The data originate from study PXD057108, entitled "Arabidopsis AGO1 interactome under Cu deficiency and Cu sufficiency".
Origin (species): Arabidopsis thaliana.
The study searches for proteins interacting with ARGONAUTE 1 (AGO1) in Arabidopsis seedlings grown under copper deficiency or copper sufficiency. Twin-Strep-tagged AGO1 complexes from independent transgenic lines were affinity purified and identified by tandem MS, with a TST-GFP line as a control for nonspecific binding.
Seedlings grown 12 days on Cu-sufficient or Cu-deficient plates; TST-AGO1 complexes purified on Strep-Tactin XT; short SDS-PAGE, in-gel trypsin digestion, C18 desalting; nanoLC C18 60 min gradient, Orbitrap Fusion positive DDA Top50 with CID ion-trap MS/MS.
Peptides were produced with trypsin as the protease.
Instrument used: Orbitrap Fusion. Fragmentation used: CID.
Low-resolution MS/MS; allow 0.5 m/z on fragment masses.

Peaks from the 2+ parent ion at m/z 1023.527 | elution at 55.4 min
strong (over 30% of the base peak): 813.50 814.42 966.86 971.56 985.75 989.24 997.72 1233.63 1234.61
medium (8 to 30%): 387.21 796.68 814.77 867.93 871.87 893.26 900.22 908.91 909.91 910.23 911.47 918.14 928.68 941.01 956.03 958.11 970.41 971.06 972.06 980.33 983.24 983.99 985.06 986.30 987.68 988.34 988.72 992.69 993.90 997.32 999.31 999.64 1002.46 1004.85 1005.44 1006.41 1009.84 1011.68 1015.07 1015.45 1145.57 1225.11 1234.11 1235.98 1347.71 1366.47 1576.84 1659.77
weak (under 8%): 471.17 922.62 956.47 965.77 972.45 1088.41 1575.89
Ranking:
* AVSGRPGGC(+57.02)YLDIPTDVLR: 0.90
Modifications: carbamidomethylation on C9 | Theoretical neutral mass: 2045.0364 Da | Share of listed intensity explained: 27% | Bond coverage: 5 of 18 | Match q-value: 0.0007 | Order taken from the database: A1-R5, P6-Y10, I13-D16, V17-R19
Assignments:
- 387.21: y3
- 813.50: y7
- 928.68: y8
- 1575.89: y14
- 471.17: b5
- 1005.44: b10
- 1233.63: b12
- 1659.77: b16
- 911.47: y8-NH3
- 1347.71: y11-NH3
- 988.34: y18++ or b10-NH3
- 814.42: y7 M+1